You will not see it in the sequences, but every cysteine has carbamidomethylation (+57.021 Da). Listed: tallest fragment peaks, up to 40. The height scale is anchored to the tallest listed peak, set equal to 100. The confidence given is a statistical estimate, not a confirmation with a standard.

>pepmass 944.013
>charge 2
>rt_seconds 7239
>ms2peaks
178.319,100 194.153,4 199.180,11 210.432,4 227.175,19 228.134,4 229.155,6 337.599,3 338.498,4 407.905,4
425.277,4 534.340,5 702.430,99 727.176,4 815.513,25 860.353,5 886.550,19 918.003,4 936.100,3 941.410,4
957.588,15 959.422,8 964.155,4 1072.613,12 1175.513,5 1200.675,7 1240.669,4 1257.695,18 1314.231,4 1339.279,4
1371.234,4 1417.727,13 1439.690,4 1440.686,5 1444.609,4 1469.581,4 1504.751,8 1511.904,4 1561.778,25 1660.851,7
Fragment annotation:
534.340 → y4+
702.430 → y6+
815.513 → y7+
886.550 → y8+
957.588 → y9+
1072.613 → y10+
1200.675 → y11+
1257.695 → y12+
1417.727 → y13+
1504.751 → y14+
1561.778 → y15+
1660.851 → y16+
227.175 → b2+
1240.669 → y12-NH3+
199.180 → a2+
Best candidate: LLVGSCGQN[Deamidated]AALPAFRVL (almost certain, 98%)
Calculated mass: 1886.0084 Da | Bond coverage: 12 of 17 | From protein: IgGFc-binding protein (FCGBP, Q9Y6R7) | Measured neutral mass: 1886.011 Da | Residues whose order the peaks leave open: P13-A14, F15-L18

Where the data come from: Taxon: Homo sapiens. Sample details: method: Orbitrap Fusion Lumos, chymotrypsin digest, EThcD. The digest was prepared with chymotrypsin. Fragmentation technique: HCD.